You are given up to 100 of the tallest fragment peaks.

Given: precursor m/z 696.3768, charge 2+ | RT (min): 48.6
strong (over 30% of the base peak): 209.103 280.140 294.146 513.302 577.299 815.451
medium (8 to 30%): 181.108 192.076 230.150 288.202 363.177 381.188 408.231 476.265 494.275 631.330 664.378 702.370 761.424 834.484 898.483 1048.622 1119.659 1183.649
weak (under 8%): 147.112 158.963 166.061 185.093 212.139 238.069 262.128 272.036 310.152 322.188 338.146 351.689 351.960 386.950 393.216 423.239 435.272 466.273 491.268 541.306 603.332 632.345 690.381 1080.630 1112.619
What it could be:
#1 AHATIHALPSVM[Oxidation]K | confident
Elemental formula: C61H102N18O17S
Explained intensity: 87%
Peaks accounted for:
209.103	b2
577.299	y5
815.451	b8
280.140	b3
513.302	y5-CH4SO
294.146	y2
834.484	y8-CH4SO
702.370	b7
230.150	y2-CH4SO
181.108	a2
1119.659	y11-CH4SO
381.188	b4
363.177	b4-H2O
494.275	b5
664.378	prec-CH4SO²⁺
898.483	y8
476.265	b5-H2O
761.424	y7
408.231	b8²⁺
631.330	b6
1183.649	y11
491.268	b10-H2O²⁺
322.188	internal IHA
603.332	a6
435.272	internal IHAL
185.093	internal PS
1112.619	y10
147.112	y1
690.381	y6
393.216	y3
310.152	internal HAT
351.689	b7²⁺
466.273	a5
262.128	b3-H2O

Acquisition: Sample conditions: organism: Bdellovibrio bacteriovorus; material: cells; extract: whole cell extract; method: Q Exactive, HCD, 120 min gradient. The protein sample was treated with trypsin for digestion. Fragmentation: HCD.